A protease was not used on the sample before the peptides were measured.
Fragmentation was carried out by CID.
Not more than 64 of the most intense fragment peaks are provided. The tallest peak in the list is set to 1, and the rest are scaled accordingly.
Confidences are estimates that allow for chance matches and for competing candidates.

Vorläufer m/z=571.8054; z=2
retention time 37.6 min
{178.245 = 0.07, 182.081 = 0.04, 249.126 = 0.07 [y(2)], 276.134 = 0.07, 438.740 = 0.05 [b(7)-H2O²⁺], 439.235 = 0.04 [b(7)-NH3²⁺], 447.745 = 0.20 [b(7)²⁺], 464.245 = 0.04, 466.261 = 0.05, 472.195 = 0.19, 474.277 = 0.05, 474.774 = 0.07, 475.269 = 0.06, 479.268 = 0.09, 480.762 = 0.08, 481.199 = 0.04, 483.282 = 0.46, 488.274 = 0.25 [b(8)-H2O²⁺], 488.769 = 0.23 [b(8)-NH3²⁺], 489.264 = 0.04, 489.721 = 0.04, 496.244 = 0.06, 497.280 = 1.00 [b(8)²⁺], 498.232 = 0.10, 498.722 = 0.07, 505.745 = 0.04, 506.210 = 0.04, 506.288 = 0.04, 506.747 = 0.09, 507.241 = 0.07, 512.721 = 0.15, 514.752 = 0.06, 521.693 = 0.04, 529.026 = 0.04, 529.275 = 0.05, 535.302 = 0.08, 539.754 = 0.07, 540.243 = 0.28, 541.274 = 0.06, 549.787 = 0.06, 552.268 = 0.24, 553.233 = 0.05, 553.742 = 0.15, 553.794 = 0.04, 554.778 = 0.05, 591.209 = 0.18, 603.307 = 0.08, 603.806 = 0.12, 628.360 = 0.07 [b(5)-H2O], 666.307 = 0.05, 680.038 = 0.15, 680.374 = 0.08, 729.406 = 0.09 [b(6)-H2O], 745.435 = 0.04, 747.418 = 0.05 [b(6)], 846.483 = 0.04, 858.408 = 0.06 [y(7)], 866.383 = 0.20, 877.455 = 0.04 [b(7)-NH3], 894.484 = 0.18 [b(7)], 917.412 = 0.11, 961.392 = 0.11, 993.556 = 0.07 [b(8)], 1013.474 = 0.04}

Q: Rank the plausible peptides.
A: KRYPTTFVM (99%)